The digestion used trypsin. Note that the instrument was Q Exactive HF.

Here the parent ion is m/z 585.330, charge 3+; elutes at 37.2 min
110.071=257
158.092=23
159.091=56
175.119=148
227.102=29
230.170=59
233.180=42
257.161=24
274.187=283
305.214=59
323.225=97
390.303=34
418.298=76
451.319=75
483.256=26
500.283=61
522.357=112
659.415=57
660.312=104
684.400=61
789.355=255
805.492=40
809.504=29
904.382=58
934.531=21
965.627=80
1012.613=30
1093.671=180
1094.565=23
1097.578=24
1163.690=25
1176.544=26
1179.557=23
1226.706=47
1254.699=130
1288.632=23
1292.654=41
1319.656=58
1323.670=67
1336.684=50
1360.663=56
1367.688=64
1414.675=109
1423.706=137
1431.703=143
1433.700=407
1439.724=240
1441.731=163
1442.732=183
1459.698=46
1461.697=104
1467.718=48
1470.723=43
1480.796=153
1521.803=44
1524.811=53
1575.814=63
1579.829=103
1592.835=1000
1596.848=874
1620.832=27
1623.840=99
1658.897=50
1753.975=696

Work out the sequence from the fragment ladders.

In neutral form, the 3+ precursor at m/z 585.330 has a mass of 1752.968 Da.

Beginning at water plus a proton (19.018), read the y ions from the C-terminus:
y1 175.119: +156.101 = R
y2 274.187: +99.068 = V
y4 500.283: +226.096 = a gap, perhaps E + P
y5 660.312: +160.029 = C(+57.02)
y6 789.355: +129.043 = E
y7 904.382: +115.027 = D
y8 1336.684: +432.302 = K(+304.21)
Going from the last y ion to the whole peptide (MH+): 417.29 = L/I with the terminal +304.21

b series, read from the N-terminus, beginning at a proton (1.007):
b1 418.298: +417.291 = L/I with the terminal +304.21
b3 965.627: +547.329 = a gap, perhaps D + K(+304.21)
b5 1254.699: +289.072 = a gap, perhaps C(+57.02) + E
b7 1480.796: +226.097 = a gap, perhaps E + P
Last b ion to whole peptide (MH+, less water): 255.17 = a gap, perhaps R + V

The steps fix [+304.2071]-LK[+304.2071]DEC[+57.0215][gap 226.097]VR, where a mass stands for residues that they leave open. L = Leu or Ile.

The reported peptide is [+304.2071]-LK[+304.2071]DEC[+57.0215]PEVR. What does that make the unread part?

226.097 Da is PE, whose residues add up to 226.095.
The whole peptide comes to 1752.969 Da, against 1752.968 measured.

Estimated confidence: confident, 99%
Labelled peaks:
precursor: 1753.975
y2: 274.187
y6: 789.355
b7: 1480.796
y1: 175.119
b5: 1254.699
y5: 660.312
b3: 965.627
b1: 418.298
y4: 500.283
whole tag: 305.214
y8-17: 1319.656
y7: 904.382
y8: 1336.684
a5: 1226.706
a1: 390.303
y4-17: 483.256
y2-17: 257.161
y1-17: 158.092